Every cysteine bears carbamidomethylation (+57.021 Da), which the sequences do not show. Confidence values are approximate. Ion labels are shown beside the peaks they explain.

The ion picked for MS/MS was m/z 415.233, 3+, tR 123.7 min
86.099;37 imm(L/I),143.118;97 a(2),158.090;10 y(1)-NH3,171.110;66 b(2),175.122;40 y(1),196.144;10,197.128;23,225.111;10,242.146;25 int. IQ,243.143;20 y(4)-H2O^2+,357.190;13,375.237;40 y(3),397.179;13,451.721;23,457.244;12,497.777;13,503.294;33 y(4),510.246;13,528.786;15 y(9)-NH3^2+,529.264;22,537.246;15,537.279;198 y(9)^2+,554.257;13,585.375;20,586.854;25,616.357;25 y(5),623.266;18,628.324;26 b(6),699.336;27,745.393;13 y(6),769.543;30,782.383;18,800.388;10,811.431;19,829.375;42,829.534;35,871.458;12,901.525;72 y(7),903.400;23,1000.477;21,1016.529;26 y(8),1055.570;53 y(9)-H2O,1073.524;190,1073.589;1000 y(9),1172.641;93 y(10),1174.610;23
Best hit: AVGDREIQTVR
Confidence: very strong, 99%
PTMs: none
Elemental formula: C51H90N18O18
Theoretical neutral mass: 1242.6680 Da
Precursor neutral mass: 1242.677 Da
Order not shown by the fragments: T9-V10

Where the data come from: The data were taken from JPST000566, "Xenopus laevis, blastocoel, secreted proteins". This sample is of Xenopus laevis origin. NanoLC-MS/MS with miniaturized spray columns on Orbitrap Fusion Lumos, TripleTOF 5600 or Q Exactive. The protein sample was treated with trypsin for digestion.